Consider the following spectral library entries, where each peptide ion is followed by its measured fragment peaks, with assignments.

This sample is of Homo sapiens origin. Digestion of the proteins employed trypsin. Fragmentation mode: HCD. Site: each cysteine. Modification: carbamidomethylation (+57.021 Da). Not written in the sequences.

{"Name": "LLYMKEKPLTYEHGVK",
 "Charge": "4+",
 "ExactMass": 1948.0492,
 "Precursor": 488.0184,
 "mz_array": [120.081,129.102,130.086,136.075,147.113,157.133,183.148,185.128,199.180,219.112,227.174,240.133,249.159,254.112,255.018,260.140,267.115,273.137,277.154,288.202,303.202,306.584,347.193,348.519,366.688,386.239,417.212,421.231,431.744,440.262,455.955,464.956,469.737,520.614,522.276,545.268,552.245,568.962,569.299,574.964,588.239,589.292,612.660,641.845,650.853,660.350,674.826,702.374,705.885,714.895,727.420,732.363,739.362,780.410,786.421,789.392,823.863,827.740,833.414,861.949,946.492,1025.552,1043.559,1044.526],
 "intensity_array": [7,58,9,60,12,35,9,11,100,42,31,29,12,8,6,5,48,6,12,27,20,5,5,6,5,6,7,6,6,11,7,73,5,22,19,25,8,10,29,88,6,10,50,9,9,8,12,20,7,70,6,28,9,35,9,37,6,7,41,6,10,7,35,17],
 "ann": ["","y1-H2O","y1-NH3","imm Y","y1","","","","a2","","b2","","int(LY-CO)","","","int(MK)","","","int(LY)","","y3","","","y9 3+","y6 2+","int(KEK)","y7 2+","","","y4","","","","y13 3+","y9 2+","","int(YMKE)","","y5","y14 3+","","","y15 3+","y11-H2O 2+","y11 2+","","","","y12-H2O 2+","y12 2+","","y6","","y13 2+","","","","","y7","y14 2+","y8","y9-H2O","y9",""]}
Conf.: secure, 99%

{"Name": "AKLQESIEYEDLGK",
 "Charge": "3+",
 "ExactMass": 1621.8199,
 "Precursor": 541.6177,
 "mz_array": [110.072,116.071,119.050,120.082,129.067,129.103,130.051,130.087,136.076,147.114,148.061,148.321,157.134,169.062,173.130,175.120,185.130,185.165,186.124,199.182,200.407,201.125,204.136,226.157,231.118,232.670,242.153,245.078,247.109,256.004,265.121,274.015,284.011,293.114,306.993,315.041,317.222,365.179,402.249,408.143,432.249,488.696,501.321,502.318,543.276,553.300,561.289,572.353,635.353,639.349,640.343,657.358,724.356,757.433,853.400],
 "intensity_array": [15,6,6,6,9,100,7,16,80,24,8,7,8,7,11,46,14,12,8,8,8,11,51,9,8,8,18,10,19,9,14,9,56,12,14,11,67,10,56,12,47,20,45,12,19,12,18,54,12,16,11,15,59,19,41],
 "ann": ["","","","","","y1-H2O","","y1-NH3","imm Y","y1","","","","","","","","","y2-H2O","","","","y2","","","","","","","","","","","","","","y3","","","int(YED)","y4","","","","y5-H2O","b5-NH3","y5","","","b6-H2O","","b6","y6","","y7"]}
Conf.: secure, 98%

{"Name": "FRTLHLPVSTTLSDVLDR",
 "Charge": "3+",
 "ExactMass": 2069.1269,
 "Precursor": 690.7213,
 "mz_array": [110.072,120.081,129.103,136.076,169.134,175.119,185.092,187.108,187.144,197.129,198.325,211.144,266.150,272.124,273.120,284.161,290.146,314.190,328.187,349.187,367.198,370.732,384.730,385.209,386.203,403.230,433.256,450.235,468.246,468.793,482.790,490.314,502.299,517.301,518.309,526.306,535.336,558.820,567.825,596.335,609.344,617.326,618.351,627.374,633.839,638.342,639.373,642.844,651.849,655.368,704.358,740.457,768.452,817.442,918.490,936.578,964.574,1019.537,1070.549,1088.559,1106.570,1205.638,1284.681,1302.691],
 "intensity_array": [19,13,7,10,50,30,2,3,5,23,3,3,8,3,2,12,3,31,43,4,5,9,33,4,2,6,25,3,3,10,21,3,28,8,11,5,3,6,5,4,11,13,9,7,4,3,5,3,10,69,52,51,100,34,31,3,5,26,8,5,79,15,3,30],
 "ann": ["imm H","imm F","","","int(PV-CO)","y1","","int(VS)","","int(PV)","","int(LP)","int(PVS-H2O)","","y2-NH3","int(PVS)","y2","","b5 2+","","","","b6 2+","int(PVST)","y3-NH3","y3","b7 2+","","","","b8 2+","a4","y4","b9-H2O 2+","b4","b9 2+","","","b10-H2O 2+","","","y5","b11-H2O 2+","a5","","b5-NH3","","y12-H2O 2+","y12 2+","b5","y6","a6","b6","y7","y8","a8","b8","y9","","y10-H2O","y10","y11","y12-H2O","y12"]}
Conf.: secure, 99%

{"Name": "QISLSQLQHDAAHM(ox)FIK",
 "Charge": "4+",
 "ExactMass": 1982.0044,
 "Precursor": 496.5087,
 "mz_array": [110.072,129.066,129.102,130.086,147.113,169.134,173.128,181.061,196.145,197.129,201.123,214.155,216.098,224.139,225.123,242.150,253.094,260.197,311.171,312.154,329.182,346.181,379.237,397.242,406.243,407.272,417.220,424.256,476.006,476.256,487.750,490.304,492.006,492.256,493.276,511.275,511.766,514.590,520.252,543.264,554.301,566.787,581.296,598.288,598.782,602.309,607.296,621.336,627.363,631.834,637.827,639.346,663.834,691.360,709.326,719.350,727.865,739.380,752.435,762.387,771.380,833.431,948.461,1085.518],
 "intensity_array": [16,20,16,14,17,6,100,6,28,69,28,31,24,13,12,11,7,7,15,14,7,5,8,5,5,8,8,15,9,11,5,9,20,19,16,13,7,25,7,21,14,15,8,12,20,6,5,9,5,9,7,27,25,10,6,6,5,15,5,7,42,6,7,5],
 "ann": ["imm H","","y1-H2O","y1-NH3","y1","","int(IS-CO)","","","","int(IS)","a2","int(SQ)","b2-H2O","b2-NH3","b2","int(HD)","y2","b3-H2O","b3-NH3","b3","y5 2+","","","","","y7 2+","b4-H2O","","","","y4-CH4SO","prec-H2O 4+","prec-NH3 4+","","","","y13 3+","","y9 2+","y4","b10-H2O 2+","y15 3+","y10-H2O 2+","y10-NH3 2+","b11-H2O 2+","y10 2+","","y5-CH4SO","y11-CH4SO 2+","b12-H2O 2+","b6-H2O","y11 2+","y5","","y12-NH3 2+","y12 2+","y13-CH4SO 2+","b7-H2O","","y13 2+","y7","y8","y9"]}
Conf.: secure, 99%